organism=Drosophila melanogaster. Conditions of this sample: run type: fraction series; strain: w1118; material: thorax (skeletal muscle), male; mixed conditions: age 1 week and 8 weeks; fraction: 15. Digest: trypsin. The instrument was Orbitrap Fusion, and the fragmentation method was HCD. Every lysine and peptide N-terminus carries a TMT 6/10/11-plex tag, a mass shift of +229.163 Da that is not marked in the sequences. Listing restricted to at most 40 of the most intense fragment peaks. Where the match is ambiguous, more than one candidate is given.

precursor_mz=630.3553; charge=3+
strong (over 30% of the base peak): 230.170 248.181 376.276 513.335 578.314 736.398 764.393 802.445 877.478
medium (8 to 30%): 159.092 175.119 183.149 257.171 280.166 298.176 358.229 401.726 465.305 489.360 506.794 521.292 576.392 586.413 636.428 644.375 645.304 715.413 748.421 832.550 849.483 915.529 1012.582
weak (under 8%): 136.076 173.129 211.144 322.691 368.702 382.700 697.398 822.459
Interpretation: QYGWLPISAMHK 99%
Mods: only the fixed ones
Formula: C83[13C]8H139N19[15N]2O20S
Calculated monoisotopic mass: 1888.0435 Da
Error: +0.3 ppm
Bond coverage: 11 of 11
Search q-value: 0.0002
Protein: GH08937p (ND-24, Q7JYN2)
Protein positions: 109-120
Organism: Drosophila melanogaster
Precursor neutral mass: 1888.044 Da
Order not fixed by the main ion series: none
Identified fragments: imm Y at 136.076; imm W at 159.092; internal-LP-CO at 183.149; internal-LP at 211.144; cleaved tag at 230.170; y2++ at 257.171; internal-PIS-H2O at 280.166; internal-PIS at 298.176; y3++ at 322.691; b1 at 358.229; y1 at 376.276; y5++ at 401.726; y7++ at 506.794; y2 at 513.335; b2 at 521.292; b3 at 578.314; y3 at 644.375; y4-H2O at 697.398; y4 at 715.413; a4 at 736.398; b4 at 764.393; y5 at 802.445; a5 at 849.483; b5 at 877.478; y6 at 915.529; y7 at 1012.582